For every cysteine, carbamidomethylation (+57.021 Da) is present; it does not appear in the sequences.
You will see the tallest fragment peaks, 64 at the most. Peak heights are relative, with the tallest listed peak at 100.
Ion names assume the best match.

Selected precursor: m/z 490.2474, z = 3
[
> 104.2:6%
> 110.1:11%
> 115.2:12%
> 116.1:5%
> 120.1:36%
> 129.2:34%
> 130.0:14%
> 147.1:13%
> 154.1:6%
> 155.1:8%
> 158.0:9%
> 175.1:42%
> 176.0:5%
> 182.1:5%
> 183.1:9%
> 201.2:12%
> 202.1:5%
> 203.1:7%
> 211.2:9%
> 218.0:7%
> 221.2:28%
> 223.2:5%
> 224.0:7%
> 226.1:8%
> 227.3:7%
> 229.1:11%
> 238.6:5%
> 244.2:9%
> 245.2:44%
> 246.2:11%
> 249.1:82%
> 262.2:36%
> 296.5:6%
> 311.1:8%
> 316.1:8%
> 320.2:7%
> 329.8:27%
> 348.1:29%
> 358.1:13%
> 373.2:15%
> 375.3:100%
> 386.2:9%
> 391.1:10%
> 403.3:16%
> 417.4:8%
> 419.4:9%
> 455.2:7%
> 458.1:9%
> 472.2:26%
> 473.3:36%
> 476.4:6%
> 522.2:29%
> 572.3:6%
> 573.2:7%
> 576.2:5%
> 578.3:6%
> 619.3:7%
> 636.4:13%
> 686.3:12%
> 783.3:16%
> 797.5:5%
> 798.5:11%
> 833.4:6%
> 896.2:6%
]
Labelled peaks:
- b2, 249.1
- y2-NH3, 245.2
- y2, 262.2
- immonium F, 120.1
- y1-H2O, 129.2
- b3, 348.1
- y4, 522.2
- y6, 783.3
- b10 3+, 403.3
- y3-H2O, 373.2
- y5, 636.4
- y1, 147.1
- b6, 686.3
- immonium H, 110.1
- y3, 391.1
- y2-H2O, 244.2
- b7 2+, 417.4
- y5-NH3, 619.3
- b5, 573.2
- a3, 320.2
- b4, 476.4
- immonium M, 104.2
- b7, 833.4
- b4 2+, 238.6
First choice: (pyro)-QHVKPLFNMEDK [99%]
PTMs: cyclisation to pyroglutamate on the N-terminus | Precursor mass error: +1.6 ppm | Matched intensity: 46% | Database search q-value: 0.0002 | Residues whose order the peaks leave open: Q1-H2

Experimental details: Digested with trypsin. Run on Orbitrap Fusion Lumos. Fragment tolerance: 0.5 m/z.